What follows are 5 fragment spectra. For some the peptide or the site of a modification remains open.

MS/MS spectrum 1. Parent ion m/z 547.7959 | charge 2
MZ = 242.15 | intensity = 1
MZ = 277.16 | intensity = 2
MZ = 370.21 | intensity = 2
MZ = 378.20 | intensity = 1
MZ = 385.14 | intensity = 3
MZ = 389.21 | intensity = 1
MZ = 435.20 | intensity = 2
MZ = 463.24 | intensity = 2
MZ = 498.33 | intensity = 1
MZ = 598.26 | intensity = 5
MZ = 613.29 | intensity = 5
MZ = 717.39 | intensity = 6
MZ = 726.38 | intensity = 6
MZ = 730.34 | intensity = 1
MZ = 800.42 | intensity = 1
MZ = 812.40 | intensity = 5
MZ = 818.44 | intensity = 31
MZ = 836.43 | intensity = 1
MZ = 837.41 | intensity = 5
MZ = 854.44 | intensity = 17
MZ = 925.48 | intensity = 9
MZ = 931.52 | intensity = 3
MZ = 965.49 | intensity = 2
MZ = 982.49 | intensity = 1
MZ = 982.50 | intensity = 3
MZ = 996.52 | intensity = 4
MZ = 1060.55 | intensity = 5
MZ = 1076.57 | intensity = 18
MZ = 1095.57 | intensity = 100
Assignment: YLTNK(hib)VDR
Confidence: fairly confident, 90%
Mods: hydroxyisobutyrylation on K5
Matched intensity: 18%
Cleavages seen: 4 of 7
Fragment annotation:
MZ = 242.15 | intensity = 1 | id = n/a
MZ = 277.16 | intensity = 2 | id = b2+
MZ = 370.21 | intensity = 2 | id = n/a
MZ = 378.20 | intensity = 1 | id = b3+
MZ = 385.14 | intensity = 3 | id = n/a
MZ = 389.21 | intensity = 1 | id = y3+
MZ = 435.20 | intensity = 2 | id = n/a
MZ = 463.24 | intensity = 2 | id = n/a
MZ = 498.33 | intensity = 1 | id = n/a
MZ = 598.26 | intensity = 5 | id = n/a
MZ = 613.29 | intensity = 5 | id = n/a
MZ = 717.39 | intensity = 6 | id = y5+
MZ = 726.38 | intensity = 6 | id = n/a
MZ = 730.34 | intensity = 1 | id = n/a
MZ = 800.42 | intensity = 1 | id = y6-H2O+
MZ = 812.40 | intensity = 5 | id = n/a
MZ = 818.44 | intensity = 31 | id = y6+
MZ = 836.43 | intensity = 1 | id = n/a
MZ = 837.41 | intensity = 5 | id = n/a
MZ = 854.44 | intensity = 17 | id = n/a
MZ = 925.48 | intensity = 9 | id = n/a
MZ = 931.52 | intensity = 3 | id = y7+
MZ = 965.49 | intensity = 2 | id = n/a
MZ = 982.49 | intensity = 1 | id = n/a
MZ = 982.50 | intensity = 3 | id = n/a
MZ = 996.52 | intensity = 4 | id = n/a
MZ = 1060.55 | intensity = 5 | id = n/a
MZ = 1076.57 | intensity = 18 | id = n/a
MZ = 1095.57 | intensity = 100 | id = n/a

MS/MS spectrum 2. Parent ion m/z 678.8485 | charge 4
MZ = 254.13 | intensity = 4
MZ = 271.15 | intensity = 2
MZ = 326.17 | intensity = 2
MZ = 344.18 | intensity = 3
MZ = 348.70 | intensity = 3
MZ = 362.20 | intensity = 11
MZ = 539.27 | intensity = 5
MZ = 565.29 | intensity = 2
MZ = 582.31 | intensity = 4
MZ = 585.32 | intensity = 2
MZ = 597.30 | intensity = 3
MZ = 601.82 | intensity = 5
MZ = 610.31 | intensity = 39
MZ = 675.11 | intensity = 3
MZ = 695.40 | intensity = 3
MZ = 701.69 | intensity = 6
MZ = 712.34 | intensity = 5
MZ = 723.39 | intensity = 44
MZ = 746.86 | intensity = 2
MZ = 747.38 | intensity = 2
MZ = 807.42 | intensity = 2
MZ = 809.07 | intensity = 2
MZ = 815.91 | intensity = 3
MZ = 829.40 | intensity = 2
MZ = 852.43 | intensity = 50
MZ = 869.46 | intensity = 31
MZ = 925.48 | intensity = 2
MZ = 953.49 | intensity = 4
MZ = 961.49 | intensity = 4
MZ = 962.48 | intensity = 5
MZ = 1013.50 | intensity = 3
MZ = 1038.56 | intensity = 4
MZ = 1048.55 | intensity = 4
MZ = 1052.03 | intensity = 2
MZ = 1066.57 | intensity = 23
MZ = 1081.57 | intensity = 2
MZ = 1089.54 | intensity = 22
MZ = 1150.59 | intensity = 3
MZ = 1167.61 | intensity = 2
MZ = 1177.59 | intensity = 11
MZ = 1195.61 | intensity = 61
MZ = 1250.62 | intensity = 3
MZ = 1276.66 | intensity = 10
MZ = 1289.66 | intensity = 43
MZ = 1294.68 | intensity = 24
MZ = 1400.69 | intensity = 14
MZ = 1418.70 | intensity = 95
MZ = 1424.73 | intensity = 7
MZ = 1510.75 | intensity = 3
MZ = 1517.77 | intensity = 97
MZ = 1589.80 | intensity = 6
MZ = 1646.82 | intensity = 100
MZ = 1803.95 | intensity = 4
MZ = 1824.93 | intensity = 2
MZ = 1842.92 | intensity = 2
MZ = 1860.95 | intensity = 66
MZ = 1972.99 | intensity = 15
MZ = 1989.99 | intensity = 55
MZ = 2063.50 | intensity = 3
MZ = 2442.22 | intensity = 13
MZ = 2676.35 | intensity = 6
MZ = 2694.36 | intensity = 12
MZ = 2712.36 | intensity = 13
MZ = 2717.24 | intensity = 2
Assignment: NRPGNALEK(hib)EVESIGAHLNAYSTR
Confidence: fairly confident, 90%
Mods: hydroxyisobutyrylation on K9
Matched intensity: 86%
Cleavages seen: 13 of 23
Fragment annotation:
MZ = 254.13 | intensity = 4 | id = b2-NH3+
MZ = 271.15 | intensity = 2 | id = b2+
MZ = 326.17 | intensity = 2 | id = n/a
MZ = 344.18 | intensity = 3 | id = int. EK(hib)
MZ = 348.70 | intensity = 3 | id = n/a
MZ = 362.20 | intensity = 11 | id = b7++
MZ = 539.27 | intensity = 5 | id = b5+
MZ = 565.29 | intensity = 2 | id = n/a
MZ = 582.31 | intensity = 4 | id = a6+
MZ = 585.32 | intensity = 2 | id = n/a
MZ = 597.30 | intensity = 3 | id = y5+
MZ = 601.82 | intensity = 5 | id = y11++
MZ = 610.31 | intensity = 39 | id = b6+
MZ = 675.11 | intensity = 3 | id = n/a
MZ = 695.40 | intensity = 3 | id = a7+
MZ = 701.69 | intensity = 6 | id = y18+++
MZ = 712.34 | intensity = 5 | id = n/a
MZ = 723.39 | intensity = 44 | id = b7+
MZ = 746.86 | intensity = 2 | id = n/a
MZ = 747.38 | intensity = 2 | id = n/a
MZ = 807.42 | intensity = 2 | id = n/a
MZ = 809.07 | intensity = 2 | id = n/a
MZ = 815.91 | intensity = 3 | id = n/a
MZ = 829.40 | intensity = 2 | id = n/a
MZ = 852.43 | intensity = 50 | id = b8+
MZ = 869.46 | intensity = 31 | id = n/a
MZ = 925.48 | intensity = 2 | id = n/a
MZ = 953.49 | intensity = 4 | id = n/a
MZ = 961.49 | intensity = 4 | id = y8+
MZ = 962.48 | intensity = 5 | id = y8+ M+1
MZ = 1013.50 | intensity = 3 | id = n/a
MZ = 1038.56 | intensity = 4 | id = n/a
MZ = 1048.55 | intensity = 4 | id = b9-H2O+
MZ = 1052.03 | intensity = 2 | id = n/a
MZ = 1066.57 | intensity = 23 | id = b9+
MZ = 1081.57 | intensity = 2 | id = n/a
MZ = 1089.54 | intensity = 22 | id = y10+
MZ = 1150.59 | intensity = 3 | id = n/a
MZ = 1167.61 | intensity = 2 | id = a10+
MZ = 1177.59 | intensity = 11 | id = b10-H2O+
MZ = 1195.61 | intensity = 61 | id = b10+
MZ = 1250.62 | intensity = 3 | id = n/a
MZ = 1276.66 | intensity = 10 | id = b11-H2O+
MZ = 1289.66 | intensity = 43 | id = y12+
MZ = 1294.68 | intensity = 24 | id = b11+
MZ = 1400.69 | intensity = 14 | id = y13-H2O+
MZ = 1418.70 | intensity = 95 | id = y13+
MZ = 1424.73 | intensity = 7 | id = n/a
MZ = 1510.75 | intensity = 3 | id = b13+
MZ = 1517.77 | intensity = 97 | id = y14+
MZ = 1589.80 | intensity = 6 | id = n/a
MZ = 1646.82 | intensity = 100 | id = y15+
MZ = 1803.95 | intensity = 4 | id = n/a
MZ = 1824.93 | intensity = 2 | id = n/a
MZ = 1842.92 | intensity = 2 | id = y16-H2O+
MZ = 1860.95 | intensity = 66 | id = y16+
MZ = 1972.99 | intensity = 15 | id = n/a
MZ = 1989.99 | intensity = 55 | id = y17+
MZ = 2063.50 | intensity = 3 | id = n/a
MZ = 2442.22 | intensity = 13 | id = y22+
MZ = 2676.35 | intensity = 6 | id = n/a
MZ = 2694.36 | intensity = 12 | id = n/a
MZ = 2712.36 | intensity = 13 | id = precursor+
MZ = 2717.24 | intensity = 2 | id = n/a

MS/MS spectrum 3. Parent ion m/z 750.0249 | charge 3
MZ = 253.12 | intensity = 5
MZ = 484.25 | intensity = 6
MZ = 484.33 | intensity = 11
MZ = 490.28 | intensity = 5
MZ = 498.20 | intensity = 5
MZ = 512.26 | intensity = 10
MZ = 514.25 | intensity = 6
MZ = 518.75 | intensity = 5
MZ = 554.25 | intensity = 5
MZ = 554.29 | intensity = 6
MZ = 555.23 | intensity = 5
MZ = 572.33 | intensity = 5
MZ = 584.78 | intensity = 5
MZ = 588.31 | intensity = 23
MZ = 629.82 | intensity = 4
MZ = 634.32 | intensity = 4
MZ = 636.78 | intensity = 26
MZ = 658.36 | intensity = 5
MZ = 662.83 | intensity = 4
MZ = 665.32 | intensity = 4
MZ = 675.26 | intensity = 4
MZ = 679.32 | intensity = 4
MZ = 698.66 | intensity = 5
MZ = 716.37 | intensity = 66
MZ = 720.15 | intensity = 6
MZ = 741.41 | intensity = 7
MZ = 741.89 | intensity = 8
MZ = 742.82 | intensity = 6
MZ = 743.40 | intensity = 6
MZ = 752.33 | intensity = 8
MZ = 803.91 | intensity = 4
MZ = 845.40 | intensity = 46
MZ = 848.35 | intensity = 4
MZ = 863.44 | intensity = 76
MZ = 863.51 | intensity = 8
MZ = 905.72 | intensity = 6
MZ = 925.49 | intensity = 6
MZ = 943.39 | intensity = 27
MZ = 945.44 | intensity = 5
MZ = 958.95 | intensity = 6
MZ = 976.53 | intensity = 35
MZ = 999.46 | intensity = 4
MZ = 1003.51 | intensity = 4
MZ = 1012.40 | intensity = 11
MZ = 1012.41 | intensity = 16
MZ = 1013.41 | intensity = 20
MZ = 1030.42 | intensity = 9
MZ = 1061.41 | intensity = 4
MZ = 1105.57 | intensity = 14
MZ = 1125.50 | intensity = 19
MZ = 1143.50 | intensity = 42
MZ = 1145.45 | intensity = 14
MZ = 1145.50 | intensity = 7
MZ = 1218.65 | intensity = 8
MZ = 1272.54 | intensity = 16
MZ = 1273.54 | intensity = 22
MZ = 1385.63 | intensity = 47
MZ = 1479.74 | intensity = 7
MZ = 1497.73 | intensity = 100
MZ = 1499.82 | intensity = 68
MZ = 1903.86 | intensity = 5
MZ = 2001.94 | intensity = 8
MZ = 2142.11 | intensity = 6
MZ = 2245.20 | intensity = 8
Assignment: HMK(hib)DDTESLEIFQNEVAR
Confidence: tentative, 40%
Runners-up: none of these (tentative, 60%)
Fragment annotation:
MZ = 253.12 | intensity = 5 | id = n/a
MZ = 484.25 | intensity = 6 | id = n/a
MZ = 484.33 | intensity = 11 | id = n/a
MZ = 490.28 | intensity = 5 | id = n/a
MZ = 498.20 | intensity = 5 | id = n/a
MZ = 512.26 | intensity = 10 | id = n/a
MZ = 514.25 | intensity = 6 | id = n/a
MZ = 518.75 | intensity = 5 | id = n/a
MZ = 554.25 | intensity = 5 | id = n/a
MZ = 554.29 | intensity = 6 | id = n/a
MZ = 555.23 | intensity = 5 | id = n/a
MZ = 572.33 | intensity = 5 | id = n/a
MZ = 584.78 | intensity = 5 | id = n/a
MZ = 588.31 | intensity = 23 | id = y5+
MZ = 629.82 | intensity = 4 | id = n/a
MZ = 634.32 | intensity = 4 | id = n/a
MZ = 636.78 | intensity = 26 | id = b10++
MZ = 658.36 | intensity = 5 | id = n/a
MZ = 662.83 | intensity = 4 | id = n/a
MZ = 665.32 | intensity = 4 | id = n/a
MZ = 675.26 | intensity = 4 | id = n/a
MZ = 679.32 | intensity = 4 | id = n/a
MZ = 698.66 | intensity = 5 | id = n/a
MZ = 716.37 | intensity = 66 | id = y6+
MZ = 720.15 | intensity = 6 | id = n/a
MZ = 741.41 | intensity = 7 | id = n/a
MZ = 741.89 | intensity = 8 | id = n/a
MZ = 742.82 | intensity = 6 | id = n/a
MZ = 743.40 | intensity = 6 | id = n/a
MZ = 752.33 | intensity = 8 | id = n/a
MZ = 803.91 | intensity = 4 | id = n/a
MZ = 845.40 | intensity = 46 | id = n/a
MZ = 848.35 | intensity = 4 | id = n/a
MZ = 863.44 | intensity = 76 | id = y7+
MZ = 863.51 | intensity = 8 | id = n/a
MZ = 905.72 | intensity = 6 | id = n/a
MZ = 925.49 | intensity = 6 | id = n/a
MZ = 943.39 | intensity = 27 | id = b7+
MZ = 945.44 | intensity = 5 | id = n/a
MZ = 958.95 | intensity = 6 | id = n/a
MZ = 976.53 | intensity = 35 | id = y8+
MZ = 999.46 | intensity = 4 | id = n/a
MZ = 1003.51 | intensity = 4 | id = n/a
MZ = 1012.40 | intensity = 11 | id = n/a
MZ = 1012.41 | intensity = 16 | id = b8-H2O+
MZ = 1013.41 | intensity = 20 | id = b8-H2O+ M+1
MZ = 1030.42 | intensity = 9 | id = b8+
MZ = 1061.41 | intensity = 4 | id = n/a
MZ = 1105.57 | intensity = 14 | id = y9+
MZ = 1125.50 | intensity = 19 | id = b9-H2O+
MZ = 1143.50 | intensity = 42 | id = b9+
MZ = 1145.45 | intensity = 14 | id = n/a
MZ = 1145.50 | intensity = 7 | id = n/a
MZ = 1218.65 | intensity = 8 | id = y10+
MZ = 1272.54 | intensity = 16 | id = b10+
MZ = 1273.54 | intensity = 22 | id = b10+ M+1
MZ = 1385.63 | intensity = 47 | id = b11+
MZ = 1479.74 | intensity = 7 | id = n/a
MZ = 1497.73 | intensity = 100 | id = n/a
MZ = 1499.82 | intensity = 68 | id = n/a
MZ = 1903.86 | intensity = 5 | id = b15+
MZ = 2001.94 | intensity = 8 | id = n/a
MZ = 2142.11 | intensity = 6 | id = n/a
MZ = 2245.20 | intensity = 8 | id = n/a

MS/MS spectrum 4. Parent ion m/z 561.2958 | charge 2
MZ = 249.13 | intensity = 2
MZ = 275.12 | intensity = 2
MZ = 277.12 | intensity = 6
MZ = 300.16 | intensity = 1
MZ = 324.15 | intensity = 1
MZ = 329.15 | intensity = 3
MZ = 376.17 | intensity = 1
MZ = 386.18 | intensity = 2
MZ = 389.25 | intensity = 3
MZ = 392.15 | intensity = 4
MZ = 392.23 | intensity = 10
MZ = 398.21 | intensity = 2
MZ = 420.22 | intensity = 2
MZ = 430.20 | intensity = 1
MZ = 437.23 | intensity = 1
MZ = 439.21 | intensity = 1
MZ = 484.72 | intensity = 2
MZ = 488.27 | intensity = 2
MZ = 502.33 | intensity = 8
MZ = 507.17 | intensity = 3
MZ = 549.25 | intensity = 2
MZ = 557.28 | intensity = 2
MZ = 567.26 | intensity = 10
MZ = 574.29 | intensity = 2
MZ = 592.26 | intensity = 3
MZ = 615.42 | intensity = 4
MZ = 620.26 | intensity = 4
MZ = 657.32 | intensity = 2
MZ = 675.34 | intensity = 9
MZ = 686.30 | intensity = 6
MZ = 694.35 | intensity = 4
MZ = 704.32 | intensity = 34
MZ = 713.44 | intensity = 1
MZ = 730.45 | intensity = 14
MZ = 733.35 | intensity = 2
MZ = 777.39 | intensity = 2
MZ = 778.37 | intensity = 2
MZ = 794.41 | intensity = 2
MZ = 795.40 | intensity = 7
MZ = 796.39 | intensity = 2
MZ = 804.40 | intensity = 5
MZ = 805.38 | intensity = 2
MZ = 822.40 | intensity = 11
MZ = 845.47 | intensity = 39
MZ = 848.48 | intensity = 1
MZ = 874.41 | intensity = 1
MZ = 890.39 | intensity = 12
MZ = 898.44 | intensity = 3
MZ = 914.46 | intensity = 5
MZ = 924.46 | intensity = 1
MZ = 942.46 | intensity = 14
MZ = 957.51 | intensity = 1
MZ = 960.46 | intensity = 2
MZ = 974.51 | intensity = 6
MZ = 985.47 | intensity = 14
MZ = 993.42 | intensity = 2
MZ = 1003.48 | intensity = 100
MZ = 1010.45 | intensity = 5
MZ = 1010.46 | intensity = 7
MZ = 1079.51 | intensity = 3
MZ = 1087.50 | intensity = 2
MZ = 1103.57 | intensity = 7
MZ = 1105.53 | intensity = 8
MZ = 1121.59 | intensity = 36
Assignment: FEDDLIK(hib)R
Confidence: fairly confident, 90%
Mods: hydroxyisobutyrylation on K7
Matched intensity: 29%
Cleavages seen: 6 of 7
Fragment annotation:
MZ = 249.13 | intensity = 2 | id = a2+
MZ = 275.12 | intensity = 2 | id = n/a
MZ = 277.12 | intensity = 6 | id = b2+
MZ = 300.16 | intensity = 1 | id = n/a
MZ = 324.15 | intensity = 1 | id = n/a
MZ = 329.15 | intensity = 3 | id = n/a
MZ = 376.17 | intensity = 1 | id = n/a
MZ = 386.18 | intensity = 2 | id = n/a
MZ = 389.25 | intensity = 3 | id = y2+
MZ = 392.15 | intensity = 4 | id = b3+
MZ = 392.23 | intensity = 10 | id = n/a
MZ = 398.21 | intensity = 2 | id = n/a
MZ = 420.22 | intensity = 2 | id = n/a
MZ = 430.20 | intensity = 1 | id = n/a
MZ = 437.23 | intensity = 1 | id = n/a
MZ = 439.21 | intensity = 1 | id = n/a
MZ = 484.72 | intensity = 2 | id = n/a
MZ = 488.27 | intensity = 2 | id = n/a
MZ = 502.33 | intensity = 8 | id = y3+
MZ = 507.17 | intensity = 3 | id = b4+
MZ = 549.25 | intensity = 2 | id = n/a
MZ = 557.28 | intensity = 2 | id = n/a
MZ = 567.26 | intensity = 10 | id = n/a
MZ = 574.29 | intensity = 2 | id = n/a
MZ = 592.26 | intensity = 3 | id = a5+
MZ = 615.42 | intensity = 4 | id = y4+
MZ = 620.26 | intensity = 4 | id = b5+
MZ = 657.32 | intensity = 2 | id = n/a
MZ = 675.34 | intensity = 9 | id = n/a
MZ = 686.30 | intensity = 6 | id = n/a
MZ = 694.35 | intensity = 4 | id = n/a
MZ = 704.32 | intensity = 34 | id = n/a
MZ = 713.44 | intensity = 1 | id = n/a
MZ = 730.45 | intensity = 14 | id = y5+
MZ = 733.35 | intensity = 2 | id = b6+
MZ = 777.39 | intensity = 2 | id = n/a
MZ = 778.37 | intensity = 2 | id = n/a
MZ = 794.41 | intensity = 2 | id = n/a
MZ = 795.40 | intensity = 7 | id = n/a
MZ = 796.39 | intensity = 2 | id = n/a
MZ = 804.40 | intensity = 5 | id = n/a
MZ = 805.38 | intensity = 2 | id = n/a
MZ = 822.40 | intensity = 11 | id = n/a
MZ = 845.47 | intensity = 39 | id = y6+
MZ = 848.48 | intensity = 1 | id = n/a
MZ = 874.41 | intensity = 1 | id = n/a
MZ = 890.39 | intensity = 12 | id = n/a
MZ = 898.44 | intensity = 3 | id = n/a
MZ = 914.46 | intensity = 5 | id = n/a
MZ = 924.46 | intensity = 1 | id = n/a
MZ = 942.46 | intensity = 14 | id = n/a
MZ = 957.51 | intensity = 1 | id = n/a
MZ = 960.46 | intensity = 2 | id = n/a
MZ = 974.51 | intensity = 6 | id = y7+
MZ = 985.47 | intensity = 14 | id = n/a
MZ = 993.42 | intensity = 2 | id = n/a
MZ = 1003.48 | intensity = 100 | id = n/a
MZ = 1010.45 | intensity = 5 | id = n/a
MZ = 1010.46 | intensity = 7 | id = n/a
MZ = 1079.51 | intensity = 3 | id = n/a
MZ = 1087.50 | intensity = 2 | id = n/a
MZ = 1103.57 | intensity = 7 | id = n/a
MZ = 1105.53 | intensity = 8 | id = n/a
MZ = 1121.59 | intensity = 36 | id = precursor+

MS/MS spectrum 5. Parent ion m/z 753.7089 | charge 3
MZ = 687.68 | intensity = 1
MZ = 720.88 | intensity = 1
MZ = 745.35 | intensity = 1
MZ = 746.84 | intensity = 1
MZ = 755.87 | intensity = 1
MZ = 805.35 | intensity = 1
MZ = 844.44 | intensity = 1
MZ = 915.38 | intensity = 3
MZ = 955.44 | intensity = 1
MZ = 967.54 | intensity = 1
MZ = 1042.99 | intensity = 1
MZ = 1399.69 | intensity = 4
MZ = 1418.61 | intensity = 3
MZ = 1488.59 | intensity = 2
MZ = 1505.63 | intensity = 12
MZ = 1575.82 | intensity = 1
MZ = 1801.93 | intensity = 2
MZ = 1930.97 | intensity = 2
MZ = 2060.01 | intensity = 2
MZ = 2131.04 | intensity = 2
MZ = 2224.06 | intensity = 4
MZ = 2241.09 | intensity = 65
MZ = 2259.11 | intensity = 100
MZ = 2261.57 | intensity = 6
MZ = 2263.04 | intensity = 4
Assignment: QAEENLHDQVQEQK(hib)AHLR
Confidence: doubtful, 35%
Runners-up: none of these (leaning, 65%)
Fragment annotation:
MZ = 687.68 | intensity = 1 | id = n/a
MZ = 720.88 | intensity = 1 | id = n/a
MZ = 745.35 | intensity = 1 | id = n/a
MZ = 746.84 | intensity = 1 | id = n/a
MZ = 755.87 | intensity = 1 | id = n/a
MZ = 805.35 | intensity = 1 | id = b7-NH3+
MZ = 844.44 | intensity = 1 | id = y13++
MZ = 915.38 | intensity = 3 | id = n/a
MZ = 955.44 | intensity = 1 | id = n/a
MZ = 967.54 | intensity = 1 | id = y7+
MZ = 1042.99 | intensity = 1 | id = b17++
MZ = 1399.69 | intensity = 4 | id = n/a
MZ = 1418.61 | intensity = 3 | id = n/a
MZ = 1488.59 | intensity = 2 | id = n/a
MZ = 1505.63 | intensity = 12 | id = n/a
MZ = 1575.82 | intensity = 1 | id = n/a
MZ = 1801.93 | intensity = 2 | id = y14+
MZ = 1930.97 | intensity = 2 | id = y15+
MZ = 2060.01 | intensity = 2 | id = y16+
MZ = 2131.04 | intensity = 2 | id = y17+
MZ = 2224.06 | intensity = 4 | id = n/a
MZ = 2241.09 | intensity = 65 | id = n/a
MZ = 2259.11 | intensity = 100 | id = precursor+
MZ = 2261.57 | intensity = 6 | id = n/a
MZ = 2263.04 | intensity = 4 | id = n/a

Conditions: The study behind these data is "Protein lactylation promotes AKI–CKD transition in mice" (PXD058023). The sample was sourced from Mus musculus. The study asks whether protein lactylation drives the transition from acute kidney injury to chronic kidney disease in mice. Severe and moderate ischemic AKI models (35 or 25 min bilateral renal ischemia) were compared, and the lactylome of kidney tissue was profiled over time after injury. Proteolysis: trypsin. Mass spectrometer used: timsTOF Pro. Note that fragments of known charge are reported as if singly charged.